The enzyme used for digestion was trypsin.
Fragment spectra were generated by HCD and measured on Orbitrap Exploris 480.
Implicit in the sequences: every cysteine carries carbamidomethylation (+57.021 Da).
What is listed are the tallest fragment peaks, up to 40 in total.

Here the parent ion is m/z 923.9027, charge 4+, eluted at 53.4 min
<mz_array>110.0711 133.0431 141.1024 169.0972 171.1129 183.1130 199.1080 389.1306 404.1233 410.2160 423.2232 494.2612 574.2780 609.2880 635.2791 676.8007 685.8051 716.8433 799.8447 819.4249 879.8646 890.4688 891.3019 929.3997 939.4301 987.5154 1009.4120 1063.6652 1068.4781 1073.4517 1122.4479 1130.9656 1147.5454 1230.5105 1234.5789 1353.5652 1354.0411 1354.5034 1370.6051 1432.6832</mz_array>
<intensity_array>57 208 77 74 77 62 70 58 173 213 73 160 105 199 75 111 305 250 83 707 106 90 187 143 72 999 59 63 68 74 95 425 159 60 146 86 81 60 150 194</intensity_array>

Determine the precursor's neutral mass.
3691.582 Da, calculated as (m/z − 1.00728) × 4.

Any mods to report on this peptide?
None.

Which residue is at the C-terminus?
K (lysine).

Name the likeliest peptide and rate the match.
HGKVCELDESNTPMCVCQDPTSCPAPIGEFEK 0.99

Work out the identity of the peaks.
- 423.2232: y3 +FEK
- 609.2880: y5 +GE
- 819.4249: y7 +PI
- 410.2160: y7++
- 890.4688: y8 +A
- 987.5154: y9 +P
- 494.2612: y9++
- 1147.5454: y10 +C
- 574.2780: y10++
- 1234.5789: y11 +S
- 1432.6832: y13 +PT
- 716.8433: y13++
- 939.4301: b8
- 1068.4781: b9 +E
- 635.2791: b11++ +SN
- 1370.6051: b12 +T
- 685.8051: b12++
- 799.8447: b14++ +PM
- 879.8646: b15++ +C
- 929.3997: b16++ +V
- 1009.4120: b17++ +C
- 1073.4517: b18++ +Q
- 1130.9656: b19++ +D
- 676.8007: b12-H2O++
- 1122.4479: b19-NH3++
- 141.1024: internal PA-CO
- 169.0972: internal PA
- 171.1129: internal IG
- 199.1080: internal TP
- 389.1306: internal PMC
- 404.1233: internal CQD
- 110.0711: imm. H
- 133.0431: imm. C(cam)